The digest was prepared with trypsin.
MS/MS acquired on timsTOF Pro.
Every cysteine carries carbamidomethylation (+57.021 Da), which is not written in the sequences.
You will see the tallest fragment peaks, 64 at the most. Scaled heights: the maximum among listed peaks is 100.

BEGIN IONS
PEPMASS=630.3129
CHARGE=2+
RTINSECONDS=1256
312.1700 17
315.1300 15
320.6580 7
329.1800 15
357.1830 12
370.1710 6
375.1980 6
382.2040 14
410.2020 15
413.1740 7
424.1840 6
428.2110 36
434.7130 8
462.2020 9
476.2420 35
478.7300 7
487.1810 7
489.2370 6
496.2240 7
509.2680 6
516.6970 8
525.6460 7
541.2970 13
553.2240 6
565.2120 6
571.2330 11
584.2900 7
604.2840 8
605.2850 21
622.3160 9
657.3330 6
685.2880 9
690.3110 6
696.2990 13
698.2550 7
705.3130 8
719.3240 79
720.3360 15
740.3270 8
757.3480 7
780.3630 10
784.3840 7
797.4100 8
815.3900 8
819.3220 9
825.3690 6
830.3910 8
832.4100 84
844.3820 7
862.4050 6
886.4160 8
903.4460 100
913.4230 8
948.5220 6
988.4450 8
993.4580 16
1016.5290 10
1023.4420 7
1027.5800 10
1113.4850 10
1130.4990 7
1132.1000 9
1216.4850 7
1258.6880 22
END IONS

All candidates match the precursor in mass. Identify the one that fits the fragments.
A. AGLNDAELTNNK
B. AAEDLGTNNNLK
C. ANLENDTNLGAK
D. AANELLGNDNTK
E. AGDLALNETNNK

Answer E: AGDLALNETNNK. Matched fragment ions of the b and y series: 3 for A, 0 for B, 2 for C, 0 for D and 10 for E.

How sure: 99%
Interpreted peaks: 357.1830 = y3-H2O; 375.1980 = y3; 410.2020 = b5-H2O; 428.2110 = b5; 476.2420 = y4; 541.2970 = b6; 605.2850 = y5; 719.3240 = y6; 784.3840 = b8; 815.3900 = y7-NH3; 832.4100 = y7; 886.4160 = y8-NH3; 903.4460 = y8; 1016.5290 = y9